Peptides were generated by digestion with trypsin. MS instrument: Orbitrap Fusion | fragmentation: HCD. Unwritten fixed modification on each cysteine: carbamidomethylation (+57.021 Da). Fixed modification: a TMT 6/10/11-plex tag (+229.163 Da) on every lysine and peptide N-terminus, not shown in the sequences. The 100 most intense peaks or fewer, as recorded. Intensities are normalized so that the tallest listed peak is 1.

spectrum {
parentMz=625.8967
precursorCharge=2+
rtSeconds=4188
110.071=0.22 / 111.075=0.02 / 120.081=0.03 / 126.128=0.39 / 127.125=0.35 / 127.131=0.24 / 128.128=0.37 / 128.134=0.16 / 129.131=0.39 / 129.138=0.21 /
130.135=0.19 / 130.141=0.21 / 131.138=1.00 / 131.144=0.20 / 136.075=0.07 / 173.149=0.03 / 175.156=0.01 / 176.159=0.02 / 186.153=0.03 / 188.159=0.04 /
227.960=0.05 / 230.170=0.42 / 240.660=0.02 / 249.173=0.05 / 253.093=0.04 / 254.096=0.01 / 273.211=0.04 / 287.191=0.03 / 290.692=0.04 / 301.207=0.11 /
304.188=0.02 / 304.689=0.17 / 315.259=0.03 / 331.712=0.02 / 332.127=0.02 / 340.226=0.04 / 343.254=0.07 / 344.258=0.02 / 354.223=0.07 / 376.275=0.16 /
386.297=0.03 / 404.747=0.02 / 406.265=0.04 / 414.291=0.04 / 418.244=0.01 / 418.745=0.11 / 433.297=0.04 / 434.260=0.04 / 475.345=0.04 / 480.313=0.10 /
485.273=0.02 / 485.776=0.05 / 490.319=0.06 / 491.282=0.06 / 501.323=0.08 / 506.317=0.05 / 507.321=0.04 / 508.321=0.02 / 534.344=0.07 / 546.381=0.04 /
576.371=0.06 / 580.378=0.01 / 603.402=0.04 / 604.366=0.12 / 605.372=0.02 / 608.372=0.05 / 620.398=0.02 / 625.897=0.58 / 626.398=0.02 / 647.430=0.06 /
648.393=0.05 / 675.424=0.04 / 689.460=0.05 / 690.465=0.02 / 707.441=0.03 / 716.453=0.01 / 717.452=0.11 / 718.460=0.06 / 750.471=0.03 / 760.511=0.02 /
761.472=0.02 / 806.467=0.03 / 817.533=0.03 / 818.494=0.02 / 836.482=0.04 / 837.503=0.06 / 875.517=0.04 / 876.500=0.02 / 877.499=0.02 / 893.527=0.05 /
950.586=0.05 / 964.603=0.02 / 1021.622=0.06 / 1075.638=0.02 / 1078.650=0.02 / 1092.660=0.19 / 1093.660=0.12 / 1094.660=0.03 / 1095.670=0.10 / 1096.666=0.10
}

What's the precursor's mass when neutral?
1249.779 Da, obtained as 2 × (m/z − 1.00728).

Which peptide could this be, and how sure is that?
GFGLITGK
Match confidence: 0.99

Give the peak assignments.
120.081 is immonium F, 126.128 is reporter ion, 127.125 is reporter ion, 127.131 is reporter ion, 128.128 is reporter ion, 128.134 is reporter ion, 129.131 is reporter ion, 129.138 is reporter ion, 130.135 is reporter ion, 130.141 is reporter ion, 131.138 is reporter ion, 131.144 is reporter ion, 230.170 is intact tag, 287.191 is b1, 376.275 is y1, 406.265 is a2, 433.297 is y2, 434.260 is b2, 491.282 is b3, 534.344 is y3, 576.371 is a4, 604.366 is b4, 605.372 is b4 13C, 625.897 is prec^2, 626.398 is prec^2 13C, 647.430 is y4, 717.452 is b5, 718.460 is b5 13C, 760.511 is y5, 817.533 is y6, 818.494 is b6, 875.517 is b7, 964.603 is y7

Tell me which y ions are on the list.
y1, y2, y3, y4, y5, y6 and y7.

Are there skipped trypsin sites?
Count: 0.